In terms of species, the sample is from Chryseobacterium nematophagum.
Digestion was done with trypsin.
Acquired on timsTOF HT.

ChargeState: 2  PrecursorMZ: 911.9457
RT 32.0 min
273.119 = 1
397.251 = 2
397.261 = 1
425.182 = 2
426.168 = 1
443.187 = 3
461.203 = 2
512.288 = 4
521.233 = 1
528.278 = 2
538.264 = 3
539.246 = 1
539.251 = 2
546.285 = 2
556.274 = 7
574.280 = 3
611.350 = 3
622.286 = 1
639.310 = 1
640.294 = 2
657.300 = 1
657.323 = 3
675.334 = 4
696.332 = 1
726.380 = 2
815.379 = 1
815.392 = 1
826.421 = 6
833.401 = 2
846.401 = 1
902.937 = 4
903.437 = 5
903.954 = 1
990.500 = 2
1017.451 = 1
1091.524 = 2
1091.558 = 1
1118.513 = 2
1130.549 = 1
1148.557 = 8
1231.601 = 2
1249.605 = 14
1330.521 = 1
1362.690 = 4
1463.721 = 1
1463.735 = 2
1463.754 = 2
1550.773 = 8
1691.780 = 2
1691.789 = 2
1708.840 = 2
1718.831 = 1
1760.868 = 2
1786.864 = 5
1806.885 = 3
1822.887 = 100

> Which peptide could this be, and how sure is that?
1. NGTSTITGTYTDVN(+0.98)HKL, probability 0.98

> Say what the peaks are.
273.119 = b3; 397.251 = y3; 443.187 = b5-H2O; 461.203 = b5; 512.288 = y4; 546.285 = a6; 556.274 = b6-H2O; 574.280 = b6; 611.350 = y5; 657.323 = b7-H2O; 675.334 = b7; 726.380 = y6; 815.392 = b9-H2O; 826.421 = y15++; 833.401 = b9; 846.401 = b16++; 902.937 = precursor-H2O++; 903.437 = precursor-NH3++; 990.500 = y8; 1091.524 = y9; 1130.549 = y10-H2O; 1148.557 = y10; 1231.601 = y11-H2O; 1249.605 = y11; 1362.690 = y12; 1463.735 = y13; 1550.773 = y14; 1691.789 = b16; 1708.840 = y16; 1822.887 = precursor

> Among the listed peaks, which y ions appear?
y3, y4, y5, y6, y8, y9, y10, y11, y12, y13, y14, y15 and y16.

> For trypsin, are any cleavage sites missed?
Yes, 1: after K16.

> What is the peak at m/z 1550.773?
Identity of m/z 1550.773: y14 - the last 14 residues (STITGTYTDVNHKL), charge 1+.